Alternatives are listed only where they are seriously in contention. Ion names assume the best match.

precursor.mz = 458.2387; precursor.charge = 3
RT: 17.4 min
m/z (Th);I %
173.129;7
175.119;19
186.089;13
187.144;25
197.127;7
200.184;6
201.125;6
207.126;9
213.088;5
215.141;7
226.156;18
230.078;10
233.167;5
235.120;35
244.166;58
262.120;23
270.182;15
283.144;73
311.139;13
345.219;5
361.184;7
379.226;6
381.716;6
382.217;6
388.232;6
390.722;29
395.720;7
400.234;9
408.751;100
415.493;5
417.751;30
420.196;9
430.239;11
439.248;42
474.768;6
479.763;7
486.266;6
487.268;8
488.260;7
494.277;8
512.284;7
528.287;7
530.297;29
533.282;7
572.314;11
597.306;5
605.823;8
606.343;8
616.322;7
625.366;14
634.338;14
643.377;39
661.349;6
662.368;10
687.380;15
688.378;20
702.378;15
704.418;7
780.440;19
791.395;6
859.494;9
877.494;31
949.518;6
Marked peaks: internal NA at 186.089, internal PH-CO at 207.126, y2-H2O at 226.156, internal PH at 235.120, y2 at 244.166, internal FN at 262.120, a2 at 283.144, b2 at 311.139, y8-H2O^2+ at 381.716, y8^2+ at 390.722, y9-H2O^2+ at 430.239, y9^2+ at 439.248, y10^2+ at 474.768, y6-H2O at 512.284, y6 at 530.297, internal PHLGAG at 533.282, y7-H2O at 625.366, y7 at 643.377, y8 at 780.440, y9 at 877.494
Best match: YFNAPHLGAGTPK
Confidence in the match: 0.99
Elemental formula: C64H93N17O17
Precursor mass error: +0.5 ppm
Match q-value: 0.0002
Protein: IQ domain-containing protein N (IQCN, A0A8U0S9D6)
Observed mass: 1371.694 Da
Stretches of unproven order: Y1-F2, G8-T11, P12-K13

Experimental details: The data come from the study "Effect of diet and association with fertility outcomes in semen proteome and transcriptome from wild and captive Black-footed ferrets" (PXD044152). Taxon: Mustela nigripes. Recorded for this sample: material: semen (pooled by diet group); method: C18 nanoLC 60 min, Orbitrap Exploris 480, data-dependent acquisition. Protein cleavage by trypsin.